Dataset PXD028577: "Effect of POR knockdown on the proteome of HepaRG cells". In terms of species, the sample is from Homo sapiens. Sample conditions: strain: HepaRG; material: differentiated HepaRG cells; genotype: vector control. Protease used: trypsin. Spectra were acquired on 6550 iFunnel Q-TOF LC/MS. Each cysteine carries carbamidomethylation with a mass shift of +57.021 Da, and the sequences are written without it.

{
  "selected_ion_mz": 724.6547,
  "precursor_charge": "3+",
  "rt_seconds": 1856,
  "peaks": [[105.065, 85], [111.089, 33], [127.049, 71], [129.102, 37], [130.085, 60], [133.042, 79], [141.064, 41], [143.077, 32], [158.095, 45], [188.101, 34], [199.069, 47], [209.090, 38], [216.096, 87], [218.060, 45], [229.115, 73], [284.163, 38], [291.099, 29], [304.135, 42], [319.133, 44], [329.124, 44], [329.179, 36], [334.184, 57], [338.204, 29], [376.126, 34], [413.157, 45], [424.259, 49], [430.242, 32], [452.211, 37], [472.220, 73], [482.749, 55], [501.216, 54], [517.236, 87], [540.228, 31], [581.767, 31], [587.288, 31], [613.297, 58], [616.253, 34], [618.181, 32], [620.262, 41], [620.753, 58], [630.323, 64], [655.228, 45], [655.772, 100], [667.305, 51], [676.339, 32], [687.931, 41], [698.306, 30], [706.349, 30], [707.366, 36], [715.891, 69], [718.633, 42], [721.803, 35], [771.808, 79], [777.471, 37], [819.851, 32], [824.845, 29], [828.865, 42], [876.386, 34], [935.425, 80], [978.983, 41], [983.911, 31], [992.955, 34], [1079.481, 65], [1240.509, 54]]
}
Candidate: GMSQLITMACGSCSNENALK
ID confidence: highly likely
PTMs: only the fixed ones
Error: -2.6 ppm
Bond coverage: 6 of 19
Stretches of unproven order: G1-L5, T7-M8, G11-S12, C13-K20
Peaks accounted for: 935.425: y8 | 1079.481: y10 | 540.228: y10(2+) | 620.262: y11(2+) | 655.772: y12(2+) | 771.808: y14(2+) | 517.236: b5 | 630.323: b6 | 129.102: y1-H2O | 130.085: y1-NH3 | 819.851: y15-NH3(2+) | 876.386: y16-NH3(2+) | 983.911: y18-NH3(2+) | 613.297: b6-NH3 | 329.179: internal SQL | 376.126: internal ACGS | 133.042: imm C(cam)